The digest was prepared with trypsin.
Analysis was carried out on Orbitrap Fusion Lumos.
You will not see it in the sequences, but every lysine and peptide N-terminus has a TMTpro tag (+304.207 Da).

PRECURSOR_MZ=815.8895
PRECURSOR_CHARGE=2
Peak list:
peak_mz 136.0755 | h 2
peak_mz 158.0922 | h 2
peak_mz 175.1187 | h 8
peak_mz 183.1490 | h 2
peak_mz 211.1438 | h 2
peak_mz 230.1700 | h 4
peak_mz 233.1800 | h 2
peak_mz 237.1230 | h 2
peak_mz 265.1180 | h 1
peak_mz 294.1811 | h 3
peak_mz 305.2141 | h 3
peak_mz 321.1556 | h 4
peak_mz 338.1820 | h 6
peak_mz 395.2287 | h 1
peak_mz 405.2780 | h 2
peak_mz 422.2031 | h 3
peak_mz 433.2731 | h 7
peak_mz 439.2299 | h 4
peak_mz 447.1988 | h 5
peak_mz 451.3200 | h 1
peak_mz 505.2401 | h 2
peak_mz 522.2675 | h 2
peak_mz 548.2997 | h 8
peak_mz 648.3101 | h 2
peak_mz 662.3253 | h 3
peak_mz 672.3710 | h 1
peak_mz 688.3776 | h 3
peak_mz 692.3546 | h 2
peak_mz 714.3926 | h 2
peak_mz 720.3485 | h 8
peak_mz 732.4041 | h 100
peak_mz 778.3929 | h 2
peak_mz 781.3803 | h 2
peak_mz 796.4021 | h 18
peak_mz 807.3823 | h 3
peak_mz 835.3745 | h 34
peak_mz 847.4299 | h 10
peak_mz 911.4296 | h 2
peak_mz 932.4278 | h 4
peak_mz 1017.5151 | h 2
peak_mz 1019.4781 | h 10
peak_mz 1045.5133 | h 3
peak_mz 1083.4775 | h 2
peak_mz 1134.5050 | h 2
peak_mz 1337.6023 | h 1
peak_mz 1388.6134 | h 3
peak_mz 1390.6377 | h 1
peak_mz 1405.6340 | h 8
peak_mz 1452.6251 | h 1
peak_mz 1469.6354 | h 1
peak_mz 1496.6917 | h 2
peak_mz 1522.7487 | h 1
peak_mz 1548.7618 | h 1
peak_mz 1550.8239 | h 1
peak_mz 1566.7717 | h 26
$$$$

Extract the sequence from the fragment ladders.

Since the precursor at m/z 815.8895 has charge 2+, its neutral mass is 1629.764 Da.

y series, C-terminal end first, starting from the mass of water plus a proton (19.018):
y1 175.1187: +156.1009 = R
y2 338.1820: +163.0633 = Y
y3 439.2299: +101.0479 = T
y? 796.4021: +357.1722 = an open gap
y? 911.4296: +115.0275 = D
y? 1083.4775: +172.0479 = a gap that fits D + G (order open)
From the last y ion to the whole peptide (MH+): 547.29 = a gap that fits D + Q, or E + N, or G + W, after taking off the terminal +304.21 (order open)

b ions: N-terminus first, starting mass one proton (1.007):
b1 433.2731: +432.2658 = Q with the terminal +304.21
b2 548.2997: +115.0266 = a gap consistent with D
b4 720.3485: +172.0488 = a gap that fits D + G (order open)
b5 835.3745: +115.0260 = D
b6 932.4278: +97.0533 = P
b7 1045.5133: +113.0855 = L/I

Given the precursor mass, the b ion at 1045.5133 and the y ion at 439.2299 break bonds that are 147.04 apart: M(+15.99)

So far the sequence reads Q<gap 115.0266><gap 172.0488>DPLM(+15.99)TYR, with masses in place of the unread parts. L stands for leucine or isoleucine, which have the same mass.

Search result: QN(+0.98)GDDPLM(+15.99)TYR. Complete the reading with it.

115.0266 Da is N(+0.98), whose residues add up to 115.027.
172.0488 Da is GD, whose residues add up to 172.048.
Whole peptide: calculated 1629.763 Da, measured 1629.764.

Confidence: confident
Annotated peaks: y1+ +R (175.1187), y2+ +Y (338.1820), y3+ +T (439.2299), y6+ +PLM(+15.99) (796.4021), y7+ +D (911.4296), y9+ +GD (1083.4775), b1+ +Q (433.2731), b2+ +N(+0.98) (548.2997), b4+ +GD (720.3485), b5+ +D (835.3745), b6+ +P (932.4278), b7+ +L (1045.5133), y1-NH3+ (158.0922), y2-NH3+ (321.1556), y3-NH3+ (422.2031), y4-CH4SO+ (522.2675), y6-CH4SO+ (732.4041), y6-H2O+ (778.3929), y7-CH4SO+ (847.4299), y9-CH4SO+ (1019.4781), y10-CH4SO+ (1134.5050), a1+ (405.2780), a4+ (692.3546), a7+ (1017.5151), precursor-NH3++ (807.3823), imm. Y (136.0755), whole tag (305.2141)